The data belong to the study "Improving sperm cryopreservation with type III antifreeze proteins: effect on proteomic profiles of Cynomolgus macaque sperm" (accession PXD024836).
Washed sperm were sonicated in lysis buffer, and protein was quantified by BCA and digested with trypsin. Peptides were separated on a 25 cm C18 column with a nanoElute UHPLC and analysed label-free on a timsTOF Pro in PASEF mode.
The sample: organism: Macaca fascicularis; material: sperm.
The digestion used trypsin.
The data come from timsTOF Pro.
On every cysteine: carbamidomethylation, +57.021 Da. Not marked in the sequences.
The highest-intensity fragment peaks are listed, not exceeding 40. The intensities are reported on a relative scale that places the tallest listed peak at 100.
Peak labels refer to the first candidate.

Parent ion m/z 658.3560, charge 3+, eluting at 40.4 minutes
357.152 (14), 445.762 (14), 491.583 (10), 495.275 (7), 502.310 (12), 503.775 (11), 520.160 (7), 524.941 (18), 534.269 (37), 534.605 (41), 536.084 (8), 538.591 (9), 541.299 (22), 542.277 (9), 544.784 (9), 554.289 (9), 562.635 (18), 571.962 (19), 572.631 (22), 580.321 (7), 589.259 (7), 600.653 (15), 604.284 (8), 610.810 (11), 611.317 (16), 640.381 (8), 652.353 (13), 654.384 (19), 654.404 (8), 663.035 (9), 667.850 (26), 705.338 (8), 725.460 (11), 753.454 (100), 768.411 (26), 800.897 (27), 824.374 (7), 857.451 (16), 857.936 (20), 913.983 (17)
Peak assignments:
y4	502.310
y6 +EH	768.411
y9++ +DTV	542.277
y10++ +H	610.810
b5	541.299
b6 +L	654.384
b7 +V	753.454
b8++ +H	445.762
b12++	667.850
b14++ +HE	800.897
b15++ +L	857.451
b16++ +I	913.983
b10-H2O++	544.784
a7	725.460
prec-H2O+++	652.353
y10++ M+1	611.317
Candidate peptides:
* RVGIDLVHDTVEHELIK | 0.99
Theoretical neutral mass: 1972.0742 Da
Share of listed intensity explained: 52%
Cleavages seen: 10 of 16
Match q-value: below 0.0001
Neutral mass: 1972.046 Da
Order not shown by the fragments: R1-D5, D9-V11